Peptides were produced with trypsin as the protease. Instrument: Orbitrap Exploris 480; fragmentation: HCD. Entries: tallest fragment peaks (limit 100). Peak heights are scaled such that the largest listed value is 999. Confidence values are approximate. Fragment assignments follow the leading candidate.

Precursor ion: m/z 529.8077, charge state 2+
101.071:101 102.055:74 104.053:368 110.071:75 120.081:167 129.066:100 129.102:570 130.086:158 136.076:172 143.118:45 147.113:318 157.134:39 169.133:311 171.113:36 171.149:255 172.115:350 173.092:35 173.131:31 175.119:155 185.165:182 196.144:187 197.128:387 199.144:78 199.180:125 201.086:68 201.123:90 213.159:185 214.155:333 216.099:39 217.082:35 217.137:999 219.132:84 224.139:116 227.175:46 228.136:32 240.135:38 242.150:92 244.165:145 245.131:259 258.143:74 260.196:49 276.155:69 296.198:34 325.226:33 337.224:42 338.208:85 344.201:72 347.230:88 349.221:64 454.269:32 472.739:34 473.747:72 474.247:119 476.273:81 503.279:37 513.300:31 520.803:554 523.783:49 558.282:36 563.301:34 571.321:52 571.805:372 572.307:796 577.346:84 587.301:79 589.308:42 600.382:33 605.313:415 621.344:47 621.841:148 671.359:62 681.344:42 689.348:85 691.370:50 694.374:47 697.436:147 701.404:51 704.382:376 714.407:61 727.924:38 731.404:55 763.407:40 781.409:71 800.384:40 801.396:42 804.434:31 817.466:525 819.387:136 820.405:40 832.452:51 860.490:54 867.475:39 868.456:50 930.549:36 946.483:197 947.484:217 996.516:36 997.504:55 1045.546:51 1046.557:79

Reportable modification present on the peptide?
No modification to report.

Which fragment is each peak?
129.102 y1-H2O, 520.803 precursor-H2O++, 817.466 y7, 605.313 y5, 704.382 y6, 214.155 a2, 147.113 y1, 130.086 y1-NH3, 224.139 b2-H2O, 101.071 a1, 242.150 b2, 347.230 y3, 338.208 b3-NH3, 476.273 y4, 587.301 y5-H2O, 102.055 imm E, 781.409 b7-H2O, 260.196 y2, 694.374 b6-H2O, 337.224 b3-H2O, 930.549 y8

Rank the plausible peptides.
QILVEESLK
Reliability: very high, 99%
Alternatives: -
Probably mixed in: MIVVPVKEGENIEK, charge 3, m/z 528.96; its peaks: 245.131 b2, 276.155 y2, 344.201 b3, 503.279 y4, 689.348 y6, 946.483 y8, 1045.546 y9